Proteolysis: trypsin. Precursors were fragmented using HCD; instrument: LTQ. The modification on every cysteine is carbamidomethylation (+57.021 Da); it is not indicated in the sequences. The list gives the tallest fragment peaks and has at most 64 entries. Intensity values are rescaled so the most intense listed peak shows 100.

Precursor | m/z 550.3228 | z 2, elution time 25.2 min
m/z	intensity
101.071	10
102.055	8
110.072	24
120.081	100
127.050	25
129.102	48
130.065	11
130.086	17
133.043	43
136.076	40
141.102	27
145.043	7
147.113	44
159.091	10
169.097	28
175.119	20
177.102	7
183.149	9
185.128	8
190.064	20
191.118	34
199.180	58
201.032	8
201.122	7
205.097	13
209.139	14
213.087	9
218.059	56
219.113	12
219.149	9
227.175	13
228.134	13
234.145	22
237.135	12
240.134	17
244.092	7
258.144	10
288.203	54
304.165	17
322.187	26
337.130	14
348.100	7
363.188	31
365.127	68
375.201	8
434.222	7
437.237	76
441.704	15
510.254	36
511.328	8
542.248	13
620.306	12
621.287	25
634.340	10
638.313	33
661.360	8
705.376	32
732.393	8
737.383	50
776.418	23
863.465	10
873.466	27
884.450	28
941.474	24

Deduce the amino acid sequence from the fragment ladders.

Taking the precursor at m/z 550.3228 with its charge of 2+, we get a neutral mass of 1098.631 Da.

Reading from the C-terminal end, the y series starts at water plus a proton (19.018):
y1 147.113: +128.095 = K
y2 234.145: +87.032 = S
y3 363.188: +129.043 = E
y4 434.222: +71.034 = A
y6 634.340: +200.118 = perhaps L/I + S, or T + V (order unknown)
y7 705.376: +71.036 = A
y8 776.418: +71.042 = A
y9 873.466: +97.048 = P
Delta (MH+ - last y): 226.17 = a mass that would fit L/I + L/I

So far the sequence reads (226.17 Da)PAA(200.118 Da)AESK, with masses in place of the unread parts.

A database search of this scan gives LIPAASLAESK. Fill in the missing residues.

LI weighs 226.168, for the gap of 226.17.
SL weighs 200.116, for the gap of 200.118.
Peptide mass: 1098.628 Da (calculated).

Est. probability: 99%
Peaks accounted for:
| m/z | ion |
|---|---|
| 437.237 | y9²⁺ |
| 199.180 | a2 |
| 129.102 | y1-H2O |
| 147.113 | y1 |
| 705.376 | y7 |
| 363.188 | y3 |
| 873.466 | y9 |
| 776.418 | y8 |
| 234.145 | y2 |
| 240.134 | int. PAA |
| 130.086 | y1-NH3 |
| 227.175 | b2 |
| 634.340 | y6 |
| 102.055 | imm E |
| 434.222 | y4 |